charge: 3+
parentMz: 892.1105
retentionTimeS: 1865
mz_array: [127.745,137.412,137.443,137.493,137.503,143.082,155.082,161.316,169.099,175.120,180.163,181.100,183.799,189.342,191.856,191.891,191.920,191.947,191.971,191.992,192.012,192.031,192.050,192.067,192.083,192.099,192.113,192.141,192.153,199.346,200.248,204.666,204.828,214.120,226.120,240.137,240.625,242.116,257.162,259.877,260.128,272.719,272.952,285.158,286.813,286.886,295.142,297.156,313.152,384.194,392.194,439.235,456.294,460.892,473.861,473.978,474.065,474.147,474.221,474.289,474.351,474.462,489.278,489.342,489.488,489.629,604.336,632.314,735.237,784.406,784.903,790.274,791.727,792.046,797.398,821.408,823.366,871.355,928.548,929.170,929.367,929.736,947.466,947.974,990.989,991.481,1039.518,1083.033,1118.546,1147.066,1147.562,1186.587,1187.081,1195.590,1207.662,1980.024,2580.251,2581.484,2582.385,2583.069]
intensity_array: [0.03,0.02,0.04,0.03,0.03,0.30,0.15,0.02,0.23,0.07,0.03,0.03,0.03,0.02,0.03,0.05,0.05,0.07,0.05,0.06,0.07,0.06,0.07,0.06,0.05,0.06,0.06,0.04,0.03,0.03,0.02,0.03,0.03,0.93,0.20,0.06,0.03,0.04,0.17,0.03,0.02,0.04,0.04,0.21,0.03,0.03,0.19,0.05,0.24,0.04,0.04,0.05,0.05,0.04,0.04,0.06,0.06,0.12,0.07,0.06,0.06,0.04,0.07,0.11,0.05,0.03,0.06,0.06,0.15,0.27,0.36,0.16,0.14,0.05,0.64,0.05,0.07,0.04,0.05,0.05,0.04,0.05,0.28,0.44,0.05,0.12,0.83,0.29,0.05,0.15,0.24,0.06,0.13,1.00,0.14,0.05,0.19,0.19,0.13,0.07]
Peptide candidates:
- AAAAPGASPSPGGDAAW(diox)SEAGPGPRPLAR [40%]
Neutral mass: 2673.310 Da
Assignments: y25^2+ (1195.59); b3 (214.12); y21^2+ (1039.52); y19^2+ iso1 (947.97); y15^2+ iso1 (784.90); b2 (143.08); y22^2+ (1083.03); y19^2+ (947.47); y15^2+ (784.41); PGAS internal (313.15); y24^2+ iso1 (1147.56); AP internal (169.10); b4 (285.16); APG internal (226.12); a4 (257.16); y24^2+ (1147.07); PG internal (155.08); y12 (1207.66); y25-NH3^2+ (1187.08); y1 (175.12); y12^2+ (604.34); AAP internal (240.14); y25-H2O^2+ (1186.59); y23^2+ (1118.55); AAPG internal (297.16); b6 (439.24); y20^2+ (990.99); y4 (456.29); SPG internal (242.12)

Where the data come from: Organism: Homo sapiens. Conditions of this sample: strain: HEK293T; material: cells; treatment: untreated; extract: tandem affinity purification (streptavidin and S-protein beads). Proteins were proteolysed with trypsin. MS instrument: Q Exactive | fragmentation: HCD.